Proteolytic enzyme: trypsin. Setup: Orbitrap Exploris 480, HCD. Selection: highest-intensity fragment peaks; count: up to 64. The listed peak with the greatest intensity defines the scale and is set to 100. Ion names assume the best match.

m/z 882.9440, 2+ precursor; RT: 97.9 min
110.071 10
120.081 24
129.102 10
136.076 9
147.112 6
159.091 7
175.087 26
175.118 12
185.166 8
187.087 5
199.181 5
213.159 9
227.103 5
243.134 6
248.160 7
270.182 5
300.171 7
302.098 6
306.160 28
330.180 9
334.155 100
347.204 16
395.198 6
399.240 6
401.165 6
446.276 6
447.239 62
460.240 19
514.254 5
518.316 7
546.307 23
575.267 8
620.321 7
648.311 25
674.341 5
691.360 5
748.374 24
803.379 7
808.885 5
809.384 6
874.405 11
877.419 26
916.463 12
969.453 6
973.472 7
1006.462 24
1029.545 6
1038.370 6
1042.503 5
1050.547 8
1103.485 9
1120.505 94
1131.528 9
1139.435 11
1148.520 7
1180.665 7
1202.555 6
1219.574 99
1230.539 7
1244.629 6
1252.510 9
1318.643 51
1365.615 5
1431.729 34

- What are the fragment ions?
  175.118 is y1 +R, 347.204 is y3 +TA, 446.276 is y4 +V, 691.360 is y6 +NM, 748.374 is y7 +G, 877.419 is y8 +E, 1006.462 is y9 +E, 1120.505 is y10 +N, 1219.574 is y11 +V, 1318.643 is y12 +V, 1431.729 is y13 +L, 334.155 is b2 +FW, 447.239 is b3 +L, 546.307 is b4 +V, 330.180 is y3-17, 1103.485 is y10-17, 1202.555 is y11-17, 306.160 is a2, 518.316 is a4, 185.166 is int. LV-28, 213.159 is int. LV, 300.171 is int. WL, 399.240 is int. WLV, 120.081 is imm F, 159.091 is imm W

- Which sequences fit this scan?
  #1 FWLVVNEEGNMVTAR: confident

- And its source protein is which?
  RCG20363, isoform CRA_a (Mtarc1, A6JGP5), residues 96 to 110.

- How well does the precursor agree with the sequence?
  The calculated m/z comes out at 882.9405, for an error of +3.9 ppm.